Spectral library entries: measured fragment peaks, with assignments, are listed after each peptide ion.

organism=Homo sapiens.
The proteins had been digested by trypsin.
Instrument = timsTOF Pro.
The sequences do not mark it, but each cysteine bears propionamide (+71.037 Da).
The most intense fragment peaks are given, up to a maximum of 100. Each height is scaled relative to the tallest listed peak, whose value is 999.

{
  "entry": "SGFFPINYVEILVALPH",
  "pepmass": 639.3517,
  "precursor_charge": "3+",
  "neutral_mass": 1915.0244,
  "MZ": [253.136,269.060,300.045,326.194,326.245,356.221,358.206,365.138,369.289,375.236,376.199,378.189,386.676,394.155,411.203,424.279,429.915,437.257,437.283,439.197,455.196,486.271,488.247,489.236,505.240,506.212,508.226,511.218,518.315,532.221,536.252,536.320,537.266,538.250,542.288,564.413,567.255,576.230,578.289,580.377,587.088,590.303,590.375,593.339,605.264,621.314,623.372,625.407,636.323,643.836,649.406,651.412,652.845,656.312,689.781,690.347,707.409,716.346,717.361,722.341,724.980,737.455,739.920,740.406,740.434,741.306,745.361,745.541,762.500,763.381,765.358,779.337,782.394,786.449,802.327,804.363,810.326,829.453,829.839,833.398,839.503,866.386,886.479,891.530,893.528,902.492,909.405,926.448,927.439,929.896,990.462,991.635,1018.545,1025.495,1041.595,1057.483,1085.079,1154.556,1155.541,1352.633],
  "int": [98,135,108,110,117,102,113,107,98,112,155,219,157,133,160,103,132,142,143,172,97,155,212,227,142,147,123,135,130,178,450,999,202,118,105,97,103,167,113,113,132,97,137,165,138,98,112,132,132,207,862,187,130,118,214,130,115,100,100,160,219,103,140,324,175,98,150,102,120,225,97,102,135,128,97,108,100,163,102,100,110,110,112,319,100,135,115,97,183,117,107,132,128,113,122,130,113,235,98,135],
  "ann": ["","","","","ILV internal","EIL internal","","","","","","","","","a4","","","y4","","b4","","","","","","","","","","","b5","y5","","","","","","","","","","","","","","","","","","","y6","","","","","","","","","","","","","","","","b7-H2O","","y7","b7","","","","","","","","","","","","","y15^2","y8","","","b8-NH3","b8","","","","","","b9","","","","b10","",""]
}
P(correct): 99%

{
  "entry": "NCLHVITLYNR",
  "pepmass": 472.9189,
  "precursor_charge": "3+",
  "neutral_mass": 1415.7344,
  "MZ": [237.134,251.150,257.141,267.579,269.091,276.139,290.162,297.154,302.162,303.217,305.161,330.156,332.207,340.134,375.236,391.178,392.136,398.149,400.166,404.233,407.190,407.238,418.171,424.230,433.095,434.211,435.186,435.200,438.536,444.213,444.680,444.909,448.191,452.227,453.183,453.223,453.243,460.269,462.560,462.655,480.195,480.207,481.203,494.237,495.283,499.164,499.230,506.201,508.287,509.286,511.240,514.313,524.258,539.237,541.245,555.282,563.256,564.342,565.310,570.325,575.257,575.306,577.308,579.277,580.273,591.833,593.268,599.339,602.282,602.298,604.256,604.337,604.829,607.761,614.191,621.289,622.322,629.111,638.307,643.349,648.345,650.325,650.341,653.237,666.357,684.289,685.262,692.354,717.344,720.382,728.319,734.362,749.380,775.392,779.442,841.258,860.491,871.464,878.514,1016.556],
  "int": [71,61,75,63,55,46,59,58,70,54,67,90,66,47,48,49,46,88,54,47,80,70,85,50,50,96,115,182,53,46,48,53,51,999,48,63,47,61,57,67,54,61,71,66,48,129,56,52,51,56,121,63,110,283,57,51,66,50,452,54,54,207,57,241,112,109,92,48,57,49,83,119,70,54,49,84,88,46,271,57,139,53,70,49,980,61,80,106,99,69,83,78,48,139,619,62,52,46,414,60],
  "ann": ["HV internal","LH internal","","","","","","","","","","","","","","","","","","","","","","","","","","y3-NH3","","","","","","y3","","","","","","","","","","","","","","","y8^2","","","","","b4","","","","","y4","","","","","","","","","","","","","","","","","b5-NH3","","","b5","y10-NH3^2","y5-H2O","","","","y5","","","","","","","b6-NH3","","","y6","","y7-H2O","","y7",""]
}
P(correct): 99%